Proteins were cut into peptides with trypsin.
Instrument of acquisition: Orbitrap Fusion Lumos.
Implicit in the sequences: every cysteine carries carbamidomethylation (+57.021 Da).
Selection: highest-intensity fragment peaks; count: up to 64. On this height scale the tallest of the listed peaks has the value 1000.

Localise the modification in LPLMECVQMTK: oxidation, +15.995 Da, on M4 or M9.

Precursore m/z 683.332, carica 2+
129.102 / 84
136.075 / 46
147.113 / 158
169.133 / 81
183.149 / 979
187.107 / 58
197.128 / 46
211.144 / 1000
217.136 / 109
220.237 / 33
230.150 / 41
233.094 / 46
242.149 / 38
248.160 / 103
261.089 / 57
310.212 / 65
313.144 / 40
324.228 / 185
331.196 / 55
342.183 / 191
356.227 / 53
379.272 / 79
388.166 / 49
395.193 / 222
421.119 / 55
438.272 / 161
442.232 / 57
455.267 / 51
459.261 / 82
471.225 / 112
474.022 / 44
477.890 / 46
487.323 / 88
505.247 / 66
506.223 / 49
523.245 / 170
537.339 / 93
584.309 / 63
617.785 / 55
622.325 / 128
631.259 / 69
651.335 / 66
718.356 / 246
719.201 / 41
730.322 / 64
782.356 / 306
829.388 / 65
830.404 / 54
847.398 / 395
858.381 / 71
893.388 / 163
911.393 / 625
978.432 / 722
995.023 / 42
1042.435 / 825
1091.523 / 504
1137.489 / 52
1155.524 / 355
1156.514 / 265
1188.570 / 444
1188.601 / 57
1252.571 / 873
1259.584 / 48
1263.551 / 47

The position is M9, as in LPLMECVQM(ox)TK. Placement on M9 fits y3 at 395.193, y6 at 782.356 and y7 at 911.393; placement on M4 does not.

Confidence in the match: 0.99
Ions assigned: 129.102 [y1-H2O] | 147.113 [y1] | 183.149 [a2] | 211.144 [b2] | 230.150 [y2-H2O] | 233.094 [int ME-CO] | 248.160 [y2] | 261.089 [int ME] | 324.228 [b3] | 331.196 [y3-CH4SO] | 342.183 [int PLM] | 388.166 [int CVQ] | 395.193 [y3] | 421.119 [int MEC] | 455.267 [b4] | 471.225 [int PLME] | 505.247 [y4-H2O] | 506.223 [y4-NH3] | 584.309 [b5] | 617.785 [y10-H2O++] | 622.325 [y5] | 631.259 [int PLMEC] | 651.335 [precursor-CH4SO++] | 718.356 [y6-CH4SO] | 730.322 [int PLMECV] | 782.356 [y6] | 847.398 [y7-CH4SO] | 893.388 [y7-H2O] | 911.393 [y7] | 978.432 [y8-CH4SO] | 1042.435 [y8] | 1091.523 [y9-CH4SO] | 1155.524 [y9] | 1188.570 [y10-CH4SO] | 1252.571 [y10]